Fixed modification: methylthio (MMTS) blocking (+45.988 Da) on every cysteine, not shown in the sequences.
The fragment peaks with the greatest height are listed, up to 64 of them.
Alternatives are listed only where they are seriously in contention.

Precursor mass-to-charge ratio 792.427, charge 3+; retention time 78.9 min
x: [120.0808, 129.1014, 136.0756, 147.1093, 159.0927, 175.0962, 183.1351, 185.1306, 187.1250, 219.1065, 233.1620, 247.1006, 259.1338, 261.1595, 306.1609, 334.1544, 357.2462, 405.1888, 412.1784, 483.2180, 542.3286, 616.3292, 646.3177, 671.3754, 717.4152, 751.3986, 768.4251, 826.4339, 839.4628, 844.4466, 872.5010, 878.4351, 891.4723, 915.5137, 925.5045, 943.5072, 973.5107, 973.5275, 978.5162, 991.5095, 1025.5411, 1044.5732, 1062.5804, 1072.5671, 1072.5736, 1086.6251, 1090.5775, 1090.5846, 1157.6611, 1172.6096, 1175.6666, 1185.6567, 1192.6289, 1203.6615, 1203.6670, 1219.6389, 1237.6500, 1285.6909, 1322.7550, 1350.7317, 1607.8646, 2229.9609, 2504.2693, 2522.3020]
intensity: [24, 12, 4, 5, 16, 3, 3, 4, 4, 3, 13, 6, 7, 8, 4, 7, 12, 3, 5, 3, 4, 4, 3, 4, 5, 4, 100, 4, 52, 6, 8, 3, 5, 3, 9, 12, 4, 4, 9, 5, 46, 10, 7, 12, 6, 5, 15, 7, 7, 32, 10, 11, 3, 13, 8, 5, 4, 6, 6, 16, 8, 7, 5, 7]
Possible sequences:
#1 ETKKEDLVFIFWAPENAPLK (confidence 99%)
Mods: none | Chemical formula: C113H171N25O31 | Calculated monoisotopic mass: 2374.2573 Da | Bonds covered: 11 of 19 | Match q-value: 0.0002 | Protein: Atlastin-3 (EOD39_18645, A0A444V069) | Neutral mass: 2374.259 Da
Marked peaks:
768.4251  y7
839.4628  y8
1025.5411  y9
1172.6096  y10
120.0808  imm. F
1350.7317  b11
159.0927  imm. W
1090.5775  b9
1203.6615  b10
129.1014  y1-H2O
943.5072  b8
357.2462  y3
1072.5671  b9-H2O
1185.6567  b10-H2O
1175.6666  a10
925.5045  b8-H2O
261.1595  FI internal
334.1544  FW internal
1062.5804  a9
1285.6909  y11
844.4466  b7
306.1609  FW-CO internal
542.3286  y5
751.3986  y7-NH3
826.4339  b7-H2O
616.3292  b5
671.3754  y6
405.1888  FWA internal
915.5137  a8

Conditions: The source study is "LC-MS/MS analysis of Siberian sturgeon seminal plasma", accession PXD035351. Species: Acipenser baerii. Seminal plasma by double centrifugation, 3 kDa concentration; TCEP reduction, MMTS alkylation, trypsin digestion, HLB desalting; Evosep One with C18 column, Orbitrap Exploris 480 DDA HCD, four MS1 ranges (350-600, 600-800, 800-1400, 350-1400 m/z). Sample conditions: material: seminal plasma; treatment: LH-RH injection. Peptides were generated by digestion with trypsin. The measurements were made on Orbitrap Exploris 480.